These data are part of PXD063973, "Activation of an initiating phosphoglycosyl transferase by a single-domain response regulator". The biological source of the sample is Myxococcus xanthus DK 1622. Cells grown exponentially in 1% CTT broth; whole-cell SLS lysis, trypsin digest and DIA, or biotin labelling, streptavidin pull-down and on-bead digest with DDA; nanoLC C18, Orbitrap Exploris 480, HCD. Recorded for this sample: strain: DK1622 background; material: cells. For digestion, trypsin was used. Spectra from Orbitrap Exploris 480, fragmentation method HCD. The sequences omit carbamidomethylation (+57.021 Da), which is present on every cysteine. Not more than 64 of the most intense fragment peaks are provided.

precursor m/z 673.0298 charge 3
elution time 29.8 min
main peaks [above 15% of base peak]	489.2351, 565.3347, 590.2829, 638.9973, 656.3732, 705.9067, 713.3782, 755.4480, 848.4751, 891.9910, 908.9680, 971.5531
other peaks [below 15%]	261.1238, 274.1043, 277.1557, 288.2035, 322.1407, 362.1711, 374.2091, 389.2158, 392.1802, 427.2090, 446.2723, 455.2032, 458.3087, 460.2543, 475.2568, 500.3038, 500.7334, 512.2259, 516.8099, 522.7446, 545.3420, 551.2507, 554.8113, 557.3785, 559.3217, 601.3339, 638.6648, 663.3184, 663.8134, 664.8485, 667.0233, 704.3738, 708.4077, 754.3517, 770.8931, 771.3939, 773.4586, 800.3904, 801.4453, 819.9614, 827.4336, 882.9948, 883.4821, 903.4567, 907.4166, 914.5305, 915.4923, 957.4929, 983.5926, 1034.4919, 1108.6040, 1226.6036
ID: SFSGEVVGRDPLTDVALVR - firm, 99%
Modified residues: none | Calculated monoisotopic mass: 2016.0640 Da | Mass error: +1.8 ppm | Explained intensity: 34%
Interpreted peaks: 274.1043 -> int(SGE), 322.1407 -> b3, 458.3087 -> y4, 557.3785 -> y5, 656.3732 -> y12++, 667.0233 -> prec-H2O+++, 705.9067 -> y13++, 755.4480 -> y14++, 771.3939 -> b15-H2O++, 773.4586 -> y7, 819.9614 -> y15++, 848.4751 -> y16++, 882.9948 -> y17-H2O++, 883.4821 -> y17-NH3++, 891.9910 -> y17++, 983.5926 -> y9, 1034.4919 -> b10
Probable co-eluting peptide: TPYLDPGYHGLELVAVDR/3 at m/z 672.35, with 362.1711 -> b3, 389.2158 -> y3, 460.2543 -> y4, 475.2568 -> b4, 559.3217 -> y5, 590.2829 -> b5, 801.4453 -> y7, 907.4166 -> b8, 914.5305 -> y8, 971.5531 -> y9